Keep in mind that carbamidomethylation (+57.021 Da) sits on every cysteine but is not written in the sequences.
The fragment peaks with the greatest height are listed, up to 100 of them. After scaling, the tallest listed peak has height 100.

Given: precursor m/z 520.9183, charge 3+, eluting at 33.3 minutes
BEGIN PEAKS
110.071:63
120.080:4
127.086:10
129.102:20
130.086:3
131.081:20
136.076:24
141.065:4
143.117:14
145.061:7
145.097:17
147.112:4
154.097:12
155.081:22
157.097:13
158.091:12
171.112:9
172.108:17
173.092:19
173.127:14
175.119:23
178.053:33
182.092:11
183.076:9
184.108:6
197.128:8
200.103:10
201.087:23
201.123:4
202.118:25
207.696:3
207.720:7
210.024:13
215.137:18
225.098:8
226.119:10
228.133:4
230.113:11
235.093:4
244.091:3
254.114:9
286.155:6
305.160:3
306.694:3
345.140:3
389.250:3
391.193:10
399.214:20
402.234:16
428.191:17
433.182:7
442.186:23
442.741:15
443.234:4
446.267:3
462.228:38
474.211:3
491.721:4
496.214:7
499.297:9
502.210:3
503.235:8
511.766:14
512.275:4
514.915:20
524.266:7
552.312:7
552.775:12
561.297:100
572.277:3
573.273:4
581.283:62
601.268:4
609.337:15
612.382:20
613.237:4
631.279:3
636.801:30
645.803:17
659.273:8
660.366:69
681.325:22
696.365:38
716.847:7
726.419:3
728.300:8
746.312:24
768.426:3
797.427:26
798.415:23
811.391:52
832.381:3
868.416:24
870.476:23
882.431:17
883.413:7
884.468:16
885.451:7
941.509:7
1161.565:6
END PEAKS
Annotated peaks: 391.193 -> y3 +TRD; 462.228 -> y4 +A; 561.297 -> y5 +V; 660.366 -> y6 +V; 797.427 -> y7 +H; 399.214 -> y7²⁺; 884.468 -> y8 +S; 442.741 -> y8²⁺; 524.266 -> y9²⁺ +Y; 552.775 -> y10²⁺ +G; 1161.565 -> y11 +G; 581.283 -> y11²⁺; 645.803 -> y12²⁺ +E; 681.325 -> y13²⁺ +A; 716.847 -> y14²⁺ +A; 200.103 -> b2 +QA; 572.277 -> y11-H2O²⁺; 636.801 -> y12-H2O²⁺; 182.092 -> b2-H2O; 183.076 -> b2-NH3; 254.114 -> b3-NH3; 496.214 -> b6-H2O; 659.273 -> b7-H2O; 746.312 -> b8-H2O; 442.186 -> b9-H2O²⁺; 491.721 -> b10-H2O²⁺; 172.108 -> a2; 514.915 -> p-H2O³⁺; 143.117 -> VA-CO internal; 145.097 -> AT-CO internal; 155.081 -> AT-H2O internal; 171.112 -> VA internal; 173.092 -> AT internal; 201.087 -> AE internal; 225.098 -> SH internal; 244.091 -> EGG internal; 110.071 -> imm(H); 136.076 -> imm(Y)
Best match: QAAEGGYSHVVATRD
How sure: firm
Alternatives: nothing close
Modifications: none; Elemental formula: C65H101N21O24; Share of listed intensity explained: 55%; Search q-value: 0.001; Peptide ends: one end was not made by the enzyme; Order taken from the database: T13-D15

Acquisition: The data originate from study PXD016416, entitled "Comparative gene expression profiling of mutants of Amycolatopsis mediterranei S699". Source organism: Amycolatopsis mediterranei S699. Experimental condition: material: cells. Protease: trypsin. These spectra were measured on Q Exactive.